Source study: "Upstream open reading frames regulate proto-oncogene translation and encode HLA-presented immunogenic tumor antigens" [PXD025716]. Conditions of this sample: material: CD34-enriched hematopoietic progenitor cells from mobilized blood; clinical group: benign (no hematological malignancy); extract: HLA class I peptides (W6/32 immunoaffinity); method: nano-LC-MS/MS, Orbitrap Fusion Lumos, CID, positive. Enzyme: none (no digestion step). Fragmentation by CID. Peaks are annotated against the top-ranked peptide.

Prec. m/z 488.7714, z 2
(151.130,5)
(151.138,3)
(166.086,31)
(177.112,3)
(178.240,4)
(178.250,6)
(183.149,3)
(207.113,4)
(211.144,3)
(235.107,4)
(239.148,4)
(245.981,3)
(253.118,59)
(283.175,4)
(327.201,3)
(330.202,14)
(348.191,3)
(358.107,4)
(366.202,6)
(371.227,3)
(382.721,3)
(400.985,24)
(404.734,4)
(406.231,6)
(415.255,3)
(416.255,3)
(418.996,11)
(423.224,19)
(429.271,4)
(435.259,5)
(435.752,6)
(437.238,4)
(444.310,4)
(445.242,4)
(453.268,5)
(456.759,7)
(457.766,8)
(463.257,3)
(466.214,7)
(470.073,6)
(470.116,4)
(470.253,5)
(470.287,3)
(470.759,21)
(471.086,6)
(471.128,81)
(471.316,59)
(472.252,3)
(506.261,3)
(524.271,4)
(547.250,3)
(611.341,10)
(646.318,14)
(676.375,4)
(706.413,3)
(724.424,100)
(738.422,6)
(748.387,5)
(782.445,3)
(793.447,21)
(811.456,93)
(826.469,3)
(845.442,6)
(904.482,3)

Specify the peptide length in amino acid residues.
9 residues in total.

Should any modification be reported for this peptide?
Nope.

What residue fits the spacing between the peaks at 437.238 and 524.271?
Difference 87.033, in line with serine (S) (residue mass 87.032).

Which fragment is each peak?
724.42 is b_7, 811.46 is b_8, 253.12 is y_2, 166.09 is y_1, 793.45 is b_8-18, 611.34 is b_6, 366.20 is y_3, 845.44 is y_8-18, 453.27 is b_4, 748.39 is y_7-18, 435.26 is b_4-18, 235.11 is y_2-18, 524.27 is y_5, 437.24 is y_4, 706.41 is b_7-18, 183.15 is a_2, 348.19 is y_3-18, 211.14 is b_2, 506.26 is y_5-18

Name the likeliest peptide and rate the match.
LPLESALSF - 0.99

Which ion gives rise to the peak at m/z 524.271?
That's y_5 at m/z 524.271, in other words the last 5 residues (SALSF), charge 1+.

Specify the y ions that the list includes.
y1, y2, y3, y4 and y5.

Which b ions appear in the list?
b2, b4, b6, b7 and b8.